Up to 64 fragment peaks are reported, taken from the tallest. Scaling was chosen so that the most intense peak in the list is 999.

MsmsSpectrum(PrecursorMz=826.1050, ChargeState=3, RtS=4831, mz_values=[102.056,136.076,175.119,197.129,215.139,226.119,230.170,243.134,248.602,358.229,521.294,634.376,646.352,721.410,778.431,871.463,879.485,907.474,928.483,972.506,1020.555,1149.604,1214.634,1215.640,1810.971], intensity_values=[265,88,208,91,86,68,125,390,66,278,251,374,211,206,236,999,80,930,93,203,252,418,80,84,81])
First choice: (tmt)-QYLSGELELELTPQGTLAER (0.99)
Modifications: a TMT 6/10/11-plex tag on the N-terminus
Elemental formula: C106[13C]4H179N26[15N]O37
Monoisotopic mass: 2475.3060 Da
Mass error: -5.2 ppm
Explained intensity: 95%
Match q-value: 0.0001
Neutral mass: 2475.293 Da
Labelled peaks:
102.056 → Imm-E
136.076 → Imm-Y
175.119 → y_1
197.129 → int(LT-H2O)
215.139 → int(LT)
226.119 → int(PQ)
230.170 → tag ion
243.134 → int(EL)
358.229 → b_1
521.294 → b_2
634.376 → b_3
646.352 → y_6
721.410 → b_4
778.431 → b_5
871.463 → y_8
907.474 → b_6
972.506 → y_9
1020.555 → b_7
1149.604 → b_8
1214.634 → y_11
1215.640 → y_11 isotope

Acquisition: Origin (species): Danio rerio. The sample: material: liver; time: 21 days exposure. Protein cleavage by trypsin. The experiment used Q Exactive as its mass spectrometer.